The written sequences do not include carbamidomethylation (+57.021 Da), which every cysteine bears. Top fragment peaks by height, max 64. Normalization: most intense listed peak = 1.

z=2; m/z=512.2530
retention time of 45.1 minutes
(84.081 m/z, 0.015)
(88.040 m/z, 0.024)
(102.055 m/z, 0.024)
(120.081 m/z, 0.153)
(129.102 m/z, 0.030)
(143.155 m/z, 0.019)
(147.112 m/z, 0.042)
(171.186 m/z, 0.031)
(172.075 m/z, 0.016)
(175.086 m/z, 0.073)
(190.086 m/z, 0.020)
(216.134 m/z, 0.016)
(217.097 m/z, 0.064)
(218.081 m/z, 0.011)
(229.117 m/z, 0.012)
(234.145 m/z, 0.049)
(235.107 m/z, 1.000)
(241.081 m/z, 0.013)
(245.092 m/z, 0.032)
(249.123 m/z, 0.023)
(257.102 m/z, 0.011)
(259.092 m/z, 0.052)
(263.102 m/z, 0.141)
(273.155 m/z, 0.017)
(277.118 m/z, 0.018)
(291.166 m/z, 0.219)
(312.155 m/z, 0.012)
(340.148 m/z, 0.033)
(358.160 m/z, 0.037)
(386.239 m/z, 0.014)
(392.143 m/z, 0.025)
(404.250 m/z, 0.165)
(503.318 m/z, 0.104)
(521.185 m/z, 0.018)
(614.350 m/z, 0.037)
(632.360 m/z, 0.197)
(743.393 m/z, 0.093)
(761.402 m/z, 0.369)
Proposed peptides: {"DFEEVLGSK": 0.99}
Chemical formula: C45H70N10O17; Precursor mass error: -0.6 ppm; Explained intensity: 92%; Bonds covered: 7 of 8; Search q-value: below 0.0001; Taxon: Sordaria macrospora; Precursor neutral mass: 1022.491 Da; Stretches of unproven order: D1-F2
Labelled peaks: imm. K-17 (84.081); a1 (88.040); imm. E (102.055); imm. F (120.081); y1-18 (129.102); y1 (147.112); y2-18 (216.134); internal EV (229.117); y2 (234.145); a2 (235.107); internal EE-18 (241.081); b2-18 (245.092); internal FE-28 (249.123); internal EE (259.092); b2 (263.102); y3-18 (273.155); internal FE (277.118); y3 (291.166); internal EEV-18 (340.148); internal EEV (358.160); y4-18 (386.239); b3 (392.143); y4 (404.250); y5 (503.318); b4 (521.185); y6-18 (614.350); y6 (632.360); y7-18 (743.393); y7 (761.402)

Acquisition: Organism: Sordaria macrospora. Sample conditions: strain: R19027 (wild type); genotype: wild type; genome: PRJNA391581; material: mycelium; time: 7 days; medium: BMM liquid medium; method: trypsin digestion, pH 8. The protease used was trypsin.